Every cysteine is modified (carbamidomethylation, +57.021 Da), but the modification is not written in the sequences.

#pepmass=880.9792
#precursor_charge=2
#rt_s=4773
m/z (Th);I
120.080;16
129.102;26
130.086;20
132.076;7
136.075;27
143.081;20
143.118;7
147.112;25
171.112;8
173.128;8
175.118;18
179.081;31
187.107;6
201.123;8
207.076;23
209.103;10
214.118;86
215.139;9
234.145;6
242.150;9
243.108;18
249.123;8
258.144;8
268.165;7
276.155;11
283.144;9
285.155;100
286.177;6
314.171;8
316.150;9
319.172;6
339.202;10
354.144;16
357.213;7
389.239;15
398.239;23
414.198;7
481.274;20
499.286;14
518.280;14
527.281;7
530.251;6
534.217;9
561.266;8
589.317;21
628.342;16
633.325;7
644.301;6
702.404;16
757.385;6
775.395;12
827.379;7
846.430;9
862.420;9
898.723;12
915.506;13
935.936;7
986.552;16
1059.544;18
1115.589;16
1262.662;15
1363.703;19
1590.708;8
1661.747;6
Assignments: {"y1 +K": 147.112, "y2 +E": 276.155, "y3 +L": 389.239, "y4 +E": 518.280, "y5 +A": 589.317, "y6 +L": 702.404, "y8 +NV": 915.506, "y9 +A": 986.552, "y10 +E": 1115.589, "y11 +F": 1262.662, "y12 +T": 1363.703, "b1 +(+43.01)-V": 143.081, "b2 +A": 214.118, "b3 +A": 285.155, "b4 +L": 398.239, "b5 +T": 499.286, "b7 +FE": 775.395, "b8 +A": 846.430, "b10 +NV": 1059.544, "y1-H2O": 129.102, "y1-NH3": 130.086, "y2-H2O": 258.144, "b5-H2O": 481.274, "b6-H2O": 628.342, "b7-H2O": 757.385, "int. LT": 215.139, "int. TF": 249.123, "int. ALT-H2O": 268.165, "int. ALT": 286.177, "int. LAE": 314.171, "int. AALT": 357.213, "int. EANV": 414.198, "imm(F)": 120.080}
Best candidate: (+43.01)-VAALTFEANVLAELEK
ID confidence: 99%
Precursor mass error: +4.7 ppm | Explained intensity: 66% | Bonds covered: 14 of 15 | Residues whose order the peaks leave open: N9-V10

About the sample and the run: The biological material was derived from Homo sapiens. Sample conditions: clinical group: histologically normal; time: fetal; material: testis; extract: basic reversed-phase peptide fractionation; method: basic reversed-phase fractionation, LTQ Orbitrap Elite; fraction: 27. Digested with trypsin. Precursor fragmentation: HCD.